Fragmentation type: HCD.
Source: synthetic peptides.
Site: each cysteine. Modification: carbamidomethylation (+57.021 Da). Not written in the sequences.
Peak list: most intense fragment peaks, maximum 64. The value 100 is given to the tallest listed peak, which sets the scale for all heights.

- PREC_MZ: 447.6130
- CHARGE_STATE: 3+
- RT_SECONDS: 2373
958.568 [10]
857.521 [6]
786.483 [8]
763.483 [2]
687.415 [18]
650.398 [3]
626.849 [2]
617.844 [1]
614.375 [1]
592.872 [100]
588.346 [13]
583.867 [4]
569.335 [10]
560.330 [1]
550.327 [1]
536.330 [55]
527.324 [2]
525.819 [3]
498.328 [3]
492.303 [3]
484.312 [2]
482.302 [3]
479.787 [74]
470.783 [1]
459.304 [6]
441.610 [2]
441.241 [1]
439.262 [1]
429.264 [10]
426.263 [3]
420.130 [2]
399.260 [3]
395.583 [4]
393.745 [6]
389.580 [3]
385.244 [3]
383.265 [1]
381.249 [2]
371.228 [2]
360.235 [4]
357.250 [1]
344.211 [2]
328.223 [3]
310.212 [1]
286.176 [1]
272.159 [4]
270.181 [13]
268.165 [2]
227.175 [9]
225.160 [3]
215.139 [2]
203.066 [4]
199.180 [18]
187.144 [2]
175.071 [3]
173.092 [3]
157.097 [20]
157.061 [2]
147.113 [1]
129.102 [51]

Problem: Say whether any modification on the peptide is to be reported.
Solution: No modifications to list.

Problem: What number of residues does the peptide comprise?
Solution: Its length is 13 residues.

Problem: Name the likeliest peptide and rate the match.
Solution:
1) GVLITAVVEVGRK - 99%

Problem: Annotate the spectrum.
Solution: a2 129.102; y1 147.113; b2 157.097; int TA 173.092; int IT-CO 187.144; int LI-CO 199.180; int IT 215.139; int LI 227.175; int ITA-H2O 268.165; b3 270.181; int TAV 272.159; int ITA 286.176; int LIT-H2O 310.212; int LIT 328.223; y6^2 344.211; y3 360.235; int TAVV 371.228; b4 383.265; int ITAV 385.244; y7^2 393.745; y11^3 395.583; int LITA 399.260; y8^2 429.264; prec-H2O^3 441.610; y4 459.304; y9-H2O^2 470.783; y9^2 479.787; b5 484.312; y10-H2O^2 527.324; y10^2 536.330; y11-H2O^2 583.867; y5 588.346; y11^2 592.872; y6 687.415; y7 786.483; y8 857.521; y9 958.568